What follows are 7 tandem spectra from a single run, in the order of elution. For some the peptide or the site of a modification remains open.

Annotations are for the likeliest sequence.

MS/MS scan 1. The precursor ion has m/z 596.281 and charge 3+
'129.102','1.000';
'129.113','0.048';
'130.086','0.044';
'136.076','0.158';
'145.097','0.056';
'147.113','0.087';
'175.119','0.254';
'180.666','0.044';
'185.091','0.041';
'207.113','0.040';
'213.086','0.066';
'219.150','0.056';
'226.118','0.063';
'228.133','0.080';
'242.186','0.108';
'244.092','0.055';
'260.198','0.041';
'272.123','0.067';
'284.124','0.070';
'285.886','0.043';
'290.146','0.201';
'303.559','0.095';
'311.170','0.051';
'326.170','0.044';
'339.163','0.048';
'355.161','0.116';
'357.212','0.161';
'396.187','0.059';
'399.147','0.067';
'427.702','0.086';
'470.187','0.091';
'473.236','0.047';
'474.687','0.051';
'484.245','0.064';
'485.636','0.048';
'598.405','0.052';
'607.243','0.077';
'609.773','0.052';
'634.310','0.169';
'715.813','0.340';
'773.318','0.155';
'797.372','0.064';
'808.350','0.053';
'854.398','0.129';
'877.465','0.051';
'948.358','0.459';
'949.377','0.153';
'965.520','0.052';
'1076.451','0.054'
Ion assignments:
175.119 y1 +R
290.146 y2 +D
607.243 y4 +W[+15.9949]D
948.358 y7 +PED
474.687 y7 2+
1076.451 y8 +K
609.773 y10 2+ +AA
715.813 y12 2+ +PD
773.318 y13 2+ +D
242.186 b2 +IK
357.212 b3 +D
284.124 int. PDA
355.161 int. PDAA
399.147 int. DPDA
129.113 immonium R
Match: IKDPDAAKPEDW[+15.9949]DDR
Confidence: 75%

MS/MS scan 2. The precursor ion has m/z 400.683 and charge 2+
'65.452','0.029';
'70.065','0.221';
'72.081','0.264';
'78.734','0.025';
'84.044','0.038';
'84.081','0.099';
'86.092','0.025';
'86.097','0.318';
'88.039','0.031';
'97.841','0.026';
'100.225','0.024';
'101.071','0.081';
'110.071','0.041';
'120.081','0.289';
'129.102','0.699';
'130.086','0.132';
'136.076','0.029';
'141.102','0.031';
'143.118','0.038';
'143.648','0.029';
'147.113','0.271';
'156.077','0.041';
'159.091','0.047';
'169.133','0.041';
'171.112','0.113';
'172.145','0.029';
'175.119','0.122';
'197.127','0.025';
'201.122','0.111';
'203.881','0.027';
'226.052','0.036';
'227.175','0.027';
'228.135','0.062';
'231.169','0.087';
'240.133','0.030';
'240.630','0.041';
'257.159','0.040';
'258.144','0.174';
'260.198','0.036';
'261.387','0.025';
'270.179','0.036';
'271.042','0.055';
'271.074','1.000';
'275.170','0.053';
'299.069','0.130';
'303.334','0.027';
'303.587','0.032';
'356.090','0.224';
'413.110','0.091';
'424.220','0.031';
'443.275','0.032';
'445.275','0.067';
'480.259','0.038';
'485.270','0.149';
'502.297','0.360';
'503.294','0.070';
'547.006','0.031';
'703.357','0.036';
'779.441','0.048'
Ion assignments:
147.113 y1 +K
275.170 y2 +Q
445.275 y4 +GL
502.297 y5 +G
299.069 b2 +C[+47.9847]F
356.090 b3 +G
413.110 b4 +G
129.102 y1-H2O
130.086 y1-NH3
257.159 y2-H2O
258.144 y2-NH3
485.270 y5-NH3
271.074 a2
143.118 int. GL-CO
171.112 int. GL
228.135 int. GGL
84.044 immonium Q-NH3
84.081 immonium K-NH3
86.097 immonium L/I
101.071 immonium Q
120.081 immonium F
Match: C[+47.9847]FGGLQK
Confidence: 85%
Matched intensity: 70%
Bonds covered: 5 of 6

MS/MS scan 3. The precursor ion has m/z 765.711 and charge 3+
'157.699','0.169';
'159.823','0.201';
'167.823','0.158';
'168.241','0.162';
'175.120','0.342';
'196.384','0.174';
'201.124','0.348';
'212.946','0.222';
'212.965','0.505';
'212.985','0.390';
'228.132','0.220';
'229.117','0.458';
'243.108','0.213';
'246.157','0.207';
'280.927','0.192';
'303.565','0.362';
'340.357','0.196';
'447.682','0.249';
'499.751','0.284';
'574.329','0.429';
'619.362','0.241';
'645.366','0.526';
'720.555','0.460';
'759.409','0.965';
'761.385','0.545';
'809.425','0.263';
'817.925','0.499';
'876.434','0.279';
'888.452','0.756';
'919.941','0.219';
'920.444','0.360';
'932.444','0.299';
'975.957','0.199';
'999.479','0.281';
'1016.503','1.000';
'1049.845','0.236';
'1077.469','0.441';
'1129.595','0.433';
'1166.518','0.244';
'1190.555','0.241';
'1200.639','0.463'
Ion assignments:
175.120 y1 +R
246.157 y2 +A
932.444 y8
761.385 y14 2+
876.434 y16 2+ +TE
919.941 y17 2+ +S
229.117 b2 +EV
809.425 b16 2+
201.124 a2
243.108 int. NAG
920.444 y17 2+ 13C
Match: EVVQSTEPNAGHLAIAEC[+71.0371]QAR with an M+1 precursor
Confidence: 80%

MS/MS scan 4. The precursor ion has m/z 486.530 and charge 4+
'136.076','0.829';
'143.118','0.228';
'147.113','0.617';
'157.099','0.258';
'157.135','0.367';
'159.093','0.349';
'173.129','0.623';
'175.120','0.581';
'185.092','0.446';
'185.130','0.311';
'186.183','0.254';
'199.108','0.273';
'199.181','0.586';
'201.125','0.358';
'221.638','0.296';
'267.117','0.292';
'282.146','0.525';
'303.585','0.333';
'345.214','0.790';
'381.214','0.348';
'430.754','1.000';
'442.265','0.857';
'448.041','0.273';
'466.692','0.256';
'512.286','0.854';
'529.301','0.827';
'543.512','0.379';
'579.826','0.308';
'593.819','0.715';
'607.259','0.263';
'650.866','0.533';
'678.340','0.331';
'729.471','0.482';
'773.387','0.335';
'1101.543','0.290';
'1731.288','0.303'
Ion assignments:
147.113 y1 +K
345.214 y3 +PT
442.265 y4 +P
221.638 y4 2+
529.301 y5 +S
430.754 b8 2+
512.286 b9 2+ +Y
593.819 b10 2+ +Y
199.108 b4-NH3 2+
157.099 int. SP-CO
173.129 int. IS-CO
185.092 int. SP
201.125 int. IS
282.146 int. SPP
136.076 immonium Y
Match: KADVIPVHYYLISPPTK with an M+2 precursor
Confidence: 90%
Matched intensity: 56%
Bonds covered: 7 of 16

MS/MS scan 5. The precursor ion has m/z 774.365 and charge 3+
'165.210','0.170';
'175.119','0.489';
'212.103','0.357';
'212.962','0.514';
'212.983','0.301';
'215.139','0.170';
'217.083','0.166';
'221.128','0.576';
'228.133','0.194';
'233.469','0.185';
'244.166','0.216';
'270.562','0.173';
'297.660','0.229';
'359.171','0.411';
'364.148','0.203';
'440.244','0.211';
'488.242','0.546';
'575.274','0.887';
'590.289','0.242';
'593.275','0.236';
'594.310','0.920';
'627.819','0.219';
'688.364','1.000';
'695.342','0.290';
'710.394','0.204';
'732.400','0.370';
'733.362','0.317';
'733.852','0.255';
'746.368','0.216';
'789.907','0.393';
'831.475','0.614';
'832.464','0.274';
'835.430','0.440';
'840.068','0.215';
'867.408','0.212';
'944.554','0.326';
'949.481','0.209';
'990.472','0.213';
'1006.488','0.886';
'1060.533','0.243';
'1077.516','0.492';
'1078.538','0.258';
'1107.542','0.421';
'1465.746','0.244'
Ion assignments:
175.119 y1 +R
440.244 y4 +HAG
594.310 y6 +PG
297.660 y6 2+
1107.542 y11
627.819 y12 2+ +F
1465.746 y14 +PN
733.362 y14 2+
789.907 y15 2+ +I
364.148 b3 +TFD
221.128 a2
359.171 int. PNF
Match: TFDYSEIPNFPESTVPGHAGR
Confidence: 90%
Matched intensity: 29%
Bonds covered: 8 of 20

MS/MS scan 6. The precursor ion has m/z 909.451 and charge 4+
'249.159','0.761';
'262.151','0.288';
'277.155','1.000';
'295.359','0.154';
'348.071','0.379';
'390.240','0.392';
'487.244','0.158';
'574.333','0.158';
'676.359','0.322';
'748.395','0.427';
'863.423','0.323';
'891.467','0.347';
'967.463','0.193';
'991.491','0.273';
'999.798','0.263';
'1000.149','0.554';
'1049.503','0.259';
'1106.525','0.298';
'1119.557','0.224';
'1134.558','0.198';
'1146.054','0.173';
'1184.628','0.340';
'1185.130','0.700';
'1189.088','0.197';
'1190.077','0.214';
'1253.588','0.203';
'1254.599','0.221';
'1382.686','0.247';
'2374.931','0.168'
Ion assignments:
262.151 y2 +SR
574.333 y5 +NVV
748.395 y7 +SS
863.423 y8 +D
991.491 y9 +Q
1106.525 y10 +D
1253.588 y11 +F
967.463 y26 3+
999.798 y27 3+ +P
1119.557 y30 3+ +LVF
277.155 b2 +LY
390.240 b3 +L
487.244 y9-H2O 2+
1049.503 y18-H2O 2+
249.159 a2
1254.599 y11 13C
Match: LYLVFPHDSSALSSSFHHLQLFDQDSSNVVSR with an M+2 precursor
Confidence: 70%
Next best: LYLVFPHDSSALSSSFHHLQ[+0.9840]LFDQDSSNVVSR with an M+1 precursor - 20%
A deamidated peptide is hard to tell from a heavier isotope of the unmodified one.

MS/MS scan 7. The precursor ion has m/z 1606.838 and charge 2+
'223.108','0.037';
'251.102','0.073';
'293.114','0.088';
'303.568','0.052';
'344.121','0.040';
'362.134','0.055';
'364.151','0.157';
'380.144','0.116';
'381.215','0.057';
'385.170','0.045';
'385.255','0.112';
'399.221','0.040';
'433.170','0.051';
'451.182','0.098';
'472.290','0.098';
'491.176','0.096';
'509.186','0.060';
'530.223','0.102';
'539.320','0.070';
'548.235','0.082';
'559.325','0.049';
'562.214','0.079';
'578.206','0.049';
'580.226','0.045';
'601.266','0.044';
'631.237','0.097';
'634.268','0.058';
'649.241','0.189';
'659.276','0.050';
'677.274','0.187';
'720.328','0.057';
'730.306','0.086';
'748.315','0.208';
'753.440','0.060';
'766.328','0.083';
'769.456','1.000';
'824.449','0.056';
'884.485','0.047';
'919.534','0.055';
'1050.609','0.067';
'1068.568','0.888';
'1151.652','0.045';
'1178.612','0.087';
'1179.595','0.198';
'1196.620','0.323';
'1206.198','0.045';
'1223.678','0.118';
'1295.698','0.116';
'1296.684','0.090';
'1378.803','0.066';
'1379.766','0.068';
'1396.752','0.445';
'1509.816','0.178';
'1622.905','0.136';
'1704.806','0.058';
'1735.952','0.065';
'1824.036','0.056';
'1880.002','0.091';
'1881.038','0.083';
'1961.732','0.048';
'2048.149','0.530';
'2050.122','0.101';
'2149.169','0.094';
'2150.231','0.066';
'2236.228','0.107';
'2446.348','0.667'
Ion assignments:
385.255 y3 +PLR
472.290 y4 +S
559.325 y5 +S
769.456 y7 +PL
884.485 y8 +D
1068.568 y10 +PS
1196.620 y11 +Q
1295.698 y12 +V
1396.752 y13 +T
1509.816 y14 +L
1622.905 y15 +L
2048.149 y20
2149.169 y21 +T
2236.228 y22 +S
2446.348 y24 +PI
1223.678 y24 2+
380.144 b3 +ESY
509.186 b4 +E
580.226 b5 +A
766.328 b7 +SV
1178.612 y11-H2O
1179.595 y11-NH3
362.134 b3-H2O
491.176 b4-H2O
562.214 b5-H2O
649.241 b6-H2O
748.315 b7-H2O
223.108 int. SY-CO
251.102 int. SY
293.114 int. YE
364.151 int. YEA
399.221 int. PIST
451.182 int. SYEA
539.320 int. PAGSLL
Match: ESYEASVPISTPAGSLLLTVQPSDPLSSPLR with an M+1 precursor
Confidence: 99%
Matched intensity: 75%
Bonds covered: 18 of 30

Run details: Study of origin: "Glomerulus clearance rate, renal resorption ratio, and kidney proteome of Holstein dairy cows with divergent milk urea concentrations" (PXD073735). Sample source (organism): Bos taurus. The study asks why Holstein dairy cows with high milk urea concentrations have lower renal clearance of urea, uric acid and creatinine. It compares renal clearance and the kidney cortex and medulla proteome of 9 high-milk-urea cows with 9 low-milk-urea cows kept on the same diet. Experimental condition: strain: German Holstein; material: kidney cortex and medulla; medium: total mixed ration, 15% crude protein. Proteins were cut into peptides with trypsin. Instrument for these spectra: Q Exactive HF.